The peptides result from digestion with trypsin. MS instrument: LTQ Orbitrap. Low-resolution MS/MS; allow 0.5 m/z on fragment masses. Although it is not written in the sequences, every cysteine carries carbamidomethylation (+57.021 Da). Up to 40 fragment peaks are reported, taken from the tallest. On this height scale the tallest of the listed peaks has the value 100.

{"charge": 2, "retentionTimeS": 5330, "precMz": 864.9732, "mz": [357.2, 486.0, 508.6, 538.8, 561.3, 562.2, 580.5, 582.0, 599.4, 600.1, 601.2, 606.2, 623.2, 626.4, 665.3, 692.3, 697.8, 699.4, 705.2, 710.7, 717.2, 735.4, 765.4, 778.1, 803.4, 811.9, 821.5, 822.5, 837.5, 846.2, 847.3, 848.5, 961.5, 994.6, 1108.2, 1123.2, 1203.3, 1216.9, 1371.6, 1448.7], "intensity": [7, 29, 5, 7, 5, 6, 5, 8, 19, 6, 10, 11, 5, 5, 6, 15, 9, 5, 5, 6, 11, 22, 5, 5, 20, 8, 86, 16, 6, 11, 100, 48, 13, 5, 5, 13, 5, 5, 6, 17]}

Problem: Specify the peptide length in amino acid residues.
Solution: It has 15 residues.

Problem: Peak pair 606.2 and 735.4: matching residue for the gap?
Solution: The gap is 129.2, which matches glutamate (E), residue mass 129.0.

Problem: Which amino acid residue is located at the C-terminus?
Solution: Lysine, symbol K.

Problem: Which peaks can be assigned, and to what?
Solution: 606.2 [y(5)], 735.4 [y(6) +E], 961.5 [y(8) +LL], 1371.6 [y(12)], 994.6 [b(9)], 1123.2 [b(10) +E], 1448.7 [b(13) +PID]

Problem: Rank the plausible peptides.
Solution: EVEPALELLEPIDQK[Label:13C(6)]
Certainty: secure

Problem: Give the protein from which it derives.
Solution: Rab GDP dissociation inhibitor alpha (Gdi1, P50396), residues 365 to 379.

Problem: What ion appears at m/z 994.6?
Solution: m/z 994.6 = b(9); the first 9 residues (EVEPALELL), charge 1+.